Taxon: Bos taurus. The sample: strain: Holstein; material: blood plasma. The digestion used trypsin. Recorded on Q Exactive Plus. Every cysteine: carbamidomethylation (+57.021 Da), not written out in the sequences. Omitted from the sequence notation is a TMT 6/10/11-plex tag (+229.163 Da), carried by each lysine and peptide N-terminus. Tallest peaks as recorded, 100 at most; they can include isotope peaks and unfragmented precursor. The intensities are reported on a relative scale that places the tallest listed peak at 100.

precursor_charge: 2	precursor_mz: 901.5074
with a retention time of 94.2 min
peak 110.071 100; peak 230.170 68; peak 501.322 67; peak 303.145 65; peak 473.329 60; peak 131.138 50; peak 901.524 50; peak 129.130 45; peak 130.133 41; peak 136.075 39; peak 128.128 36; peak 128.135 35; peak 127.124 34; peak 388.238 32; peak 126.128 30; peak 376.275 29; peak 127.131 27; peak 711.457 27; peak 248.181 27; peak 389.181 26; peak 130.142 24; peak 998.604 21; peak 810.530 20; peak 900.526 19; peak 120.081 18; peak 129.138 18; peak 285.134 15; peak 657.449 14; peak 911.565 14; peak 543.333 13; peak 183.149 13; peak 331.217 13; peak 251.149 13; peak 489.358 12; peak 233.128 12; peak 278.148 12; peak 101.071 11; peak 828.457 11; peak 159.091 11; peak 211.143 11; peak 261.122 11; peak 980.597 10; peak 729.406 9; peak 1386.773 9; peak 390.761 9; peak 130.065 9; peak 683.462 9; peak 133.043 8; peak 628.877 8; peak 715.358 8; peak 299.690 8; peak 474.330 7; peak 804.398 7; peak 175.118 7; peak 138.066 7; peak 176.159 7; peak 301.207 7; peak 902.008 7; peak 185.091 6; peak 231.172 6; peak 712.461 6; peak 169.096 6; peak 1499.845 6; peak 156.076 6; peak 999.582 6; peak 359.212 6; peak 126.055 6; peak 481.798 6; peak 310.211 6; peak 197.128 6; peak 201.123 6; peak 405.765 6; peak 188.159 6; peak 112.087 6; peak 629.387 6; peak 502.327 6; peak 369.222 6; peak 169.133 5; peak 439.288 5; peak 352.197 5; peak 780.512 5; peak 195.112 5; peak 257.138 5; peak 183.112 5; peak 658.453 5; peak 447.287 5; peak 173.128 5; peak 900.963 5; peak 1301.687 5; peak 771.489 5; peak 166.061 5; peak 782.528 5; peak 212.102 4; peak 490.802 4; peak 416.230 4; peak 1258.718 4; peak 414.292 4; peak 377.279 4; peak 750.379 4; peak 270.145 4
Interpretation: TGIPIVTSPYQIHF (0.99)
Modifications: only the fixed ones; Chemical formula: C83[13C]4H133N18[15N]O22; Share of listed intensity explained: 71%; Bond coverage: 10 of 13; Species: Bos taurus; Measured neutral mass: 1801.000 Da; Specificity: one end was not made by the enzyme
Annotation: 101.071 = Q immonium; 110.071 = H immonium; 120.081 = F immonium; 126.128 = tag reporter; 127.124 = tag reporter; 127.131 = tag reporter; 128.128 = tag reporter; 128.135 = tag reporter; 129.130 = tag reporter; 129.138 = tag reporter; 130.133 = tag reporter; 130.142 = tag reporter; 131.138 = tag reporter; 136.075 = Y immonium; 173.128 = int VT-28; 183.112 = int VT-18; 183.149 = int IP-28; 185.091 = int SP; 201.123 = int VT; 211.143 = int IP; 230.170 = intact tag; 231.172 = intact tag+i; 233.128 = int PY-28; 251.149 = int IH; 261.122 = int PY; 285.134 = y(2)-18; 303.145 = y(2); 310.211 = int PIV; 331.217 = b(1); 388.238 = b(2); 389.181 = int PYQ; 416.230 = y(3); 473.329 = a(3); 474.330 = a(3)+i; 501.322 = b(3); 502.327 = b(3)+i; 683.462 = a(5); 711.457 = b(5); 712.461 = b(5)+i; 782.528 = a(6); 804.398 = y(6); 810.530 = b(6); 911.565 = b(7); 980.597 = b(8)-18; 998.604 = b(8); 1258.718 = b(10); 1301.687 = y(11); 1386.773 = b(11); 1499.845 = b(12)